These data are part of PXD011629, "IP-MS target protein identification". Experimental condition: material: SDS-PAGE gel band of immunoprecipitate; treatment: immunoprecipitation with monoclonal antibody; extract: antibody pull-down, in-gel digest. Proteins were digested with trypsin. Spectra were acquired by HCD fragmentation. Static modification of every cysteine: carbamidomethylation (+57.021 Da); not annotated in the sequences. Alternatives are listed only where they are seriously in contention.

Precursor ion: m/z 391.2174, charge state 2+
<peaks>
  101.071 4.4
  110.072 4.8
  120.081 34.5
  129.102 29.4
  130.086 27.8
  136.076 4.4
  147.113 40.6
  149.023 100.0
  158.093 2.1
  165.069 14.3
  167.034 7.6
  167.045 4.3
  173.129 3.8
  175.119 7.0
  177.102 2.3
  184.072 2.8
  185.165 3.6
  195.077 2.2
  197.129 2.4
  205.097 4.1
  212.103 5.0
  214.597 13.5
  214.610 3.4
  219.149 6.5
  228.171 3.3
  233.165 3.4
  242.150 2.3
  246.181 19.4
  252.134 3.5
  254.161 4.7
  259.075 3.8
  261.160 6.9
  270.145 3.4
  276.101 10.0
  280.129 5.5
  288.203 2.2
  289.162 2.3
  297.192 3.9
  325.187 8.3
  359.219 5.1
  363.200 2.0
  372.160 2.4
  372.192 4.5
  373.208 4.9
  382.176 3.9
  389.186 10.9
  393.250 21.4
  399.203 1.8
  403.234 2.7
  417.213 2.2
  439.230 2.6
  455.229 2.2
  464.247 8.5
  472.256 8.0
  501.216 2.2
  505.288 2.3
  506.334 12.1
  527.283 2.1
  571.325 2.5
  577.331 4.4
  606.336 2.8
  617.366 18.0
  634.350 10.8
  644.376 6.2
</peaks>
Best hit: FGLTTSR (confidence 75%); alternatively FVAAM[+15.9949]VK (confidence 15%)
More than one sequence is compatible with the scan.
Observed mass: 780.420 Da
Peak labels (best match):
| m/z | ion |
|---|---|
| 120.081 | immonium F |
| 158.093 | y1-NH3 |
| 175.119 | y1 |
| 177.102 | a2 |
| 205.097 | b2 |
| 363.200 | y3 |
| 464.247 | y4 |
| 577.331 | y5 |
| 634.350 | y6 |